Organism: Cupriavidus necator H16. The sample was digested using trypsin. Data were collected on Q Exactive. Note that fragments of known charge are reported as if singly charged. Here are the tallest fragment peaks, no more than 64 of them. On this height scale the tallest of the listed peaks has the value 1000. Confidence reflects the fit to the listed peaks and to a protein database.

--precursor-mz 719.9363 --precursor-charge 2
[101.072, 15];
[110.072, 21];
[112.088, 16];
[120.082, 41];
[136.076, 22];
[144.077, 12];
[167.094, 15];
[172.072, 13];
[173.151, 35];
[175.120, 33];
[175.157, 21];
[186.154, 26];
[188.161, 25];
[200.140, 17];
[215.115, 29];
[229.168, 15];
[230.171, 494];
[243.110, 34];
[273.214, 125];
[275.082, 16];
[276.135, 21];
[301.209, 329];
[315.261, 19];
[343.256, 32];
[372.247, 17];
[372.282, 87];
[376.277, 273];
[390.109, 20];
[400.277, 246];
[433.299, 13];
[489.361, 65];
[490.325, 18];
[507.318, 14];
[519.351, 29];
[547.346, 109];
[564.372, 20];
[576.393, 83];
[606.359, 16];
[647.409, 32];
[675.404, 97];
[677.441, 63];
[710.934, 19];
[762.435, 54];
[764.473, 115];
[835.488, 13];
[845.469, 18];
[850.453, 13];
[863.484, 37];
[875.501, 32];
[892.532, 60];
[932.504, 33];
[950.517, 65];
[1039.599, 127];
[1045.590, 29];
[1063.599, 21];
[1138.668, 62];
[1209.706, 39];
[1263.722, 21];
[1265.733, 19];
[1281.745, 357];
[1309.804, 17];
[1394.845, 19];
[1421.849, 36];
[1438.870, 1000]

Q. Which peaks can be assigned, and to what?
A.
376.277  y(1) +K[TMT6plex]
489.361  y(2) +I
576.393  y(3) +S
677.441  y(4) +T
764.473  y(5) +S
892.532  y(6) +Q
1039.599  y(7) +F
1138.668  y(8) +V
301.209  b(1) +[TMT6plex]-A
400.277  b(2) +V
547.346  b(3) +F
675.404  b(4) +Q
762.435  b(5) +S
863.484  b(6) +T
950.517  b(7) +S
1063.599  b(8) +I
875.501  y(6)-NH3
845.469  b(6)-H2O
932.504  b(7)-H2O
1045.590  b(8)-H2O
273.214  a(1)
372.282  a(2)
519.351  a(3)
647.409  a(4)
835.488  a(6)
710.934  precursor-H2O 2+
1438.870  precursor
276.135  internal-FQ
101.072  Q immonium
120.082  F immonium
230.171  tag ion

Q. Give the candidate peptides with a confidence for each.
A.
1. [TMT6plex]-AVFQSTSIK[TMT6plex] (almost certain)

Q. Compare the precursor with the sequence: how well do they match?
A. The calculated m/z equals 719.9371; accordingly, the error equals -1.2 ppm.